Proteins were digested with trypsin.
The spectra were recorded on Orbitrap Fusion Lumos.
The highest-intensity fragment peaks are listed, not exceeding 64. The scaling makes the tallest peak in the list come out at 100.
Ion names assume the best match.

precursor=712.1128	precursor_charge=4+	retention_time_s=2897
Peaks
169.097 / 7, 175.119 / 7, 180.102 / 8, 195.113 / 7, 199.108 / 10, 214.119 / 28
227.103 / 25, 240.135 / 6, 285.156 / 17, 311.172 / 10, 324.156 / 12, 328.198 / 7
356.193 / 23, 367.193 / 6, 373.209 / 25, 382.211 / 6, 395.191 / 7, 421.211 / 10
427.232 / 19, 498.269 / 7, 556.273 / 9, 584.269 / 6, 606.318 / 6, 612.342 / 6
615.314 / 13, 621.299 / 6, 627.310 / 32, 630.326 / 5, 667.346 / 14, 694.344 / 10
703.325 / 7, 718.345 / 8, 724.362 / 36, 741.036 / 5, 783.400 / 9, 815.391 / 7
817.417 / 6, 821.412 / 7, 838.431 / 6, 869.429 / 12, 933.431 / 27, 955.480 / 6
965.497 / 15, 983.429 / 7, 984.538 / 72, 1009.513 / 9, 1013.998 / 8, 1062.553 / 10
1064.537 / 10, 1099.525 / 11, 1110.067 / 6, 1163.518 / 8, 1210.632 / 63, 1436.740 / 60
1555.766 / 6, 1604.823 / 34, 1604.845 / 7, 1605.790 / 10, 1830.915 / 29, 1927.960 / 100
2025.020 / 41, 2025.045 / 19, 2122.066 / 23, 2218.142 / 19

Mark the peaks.
169.10: internal-PA
195.11: internal-PP
199.11: internal-EP-CO
214.12: b3
227.10: internal-EP
285.16: b4
324.16: internal-EPP
328.20: a5
356.19: b5
373.21: y3
395.19: internal-AEPP
421.21: internal-EPPP
427.23: b6
498.27: b7
612.34: y5-H2O
615.31: internal-PPPPPE
627.31: b8
724.36: b9
783.40: y21+++
821.41: b10
955.48: y17-H2O++
984.54: y8
1110.07: y20++
1210.63: y10
1436.74: y12
1604.82: y14
1830.92: y16
1927.96: y17
2025.02: y18
2122.07: y19

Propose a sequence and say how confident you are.
#1 AAAAAAAEPPPPPEPAPEPEPEKKEPEK, 0.99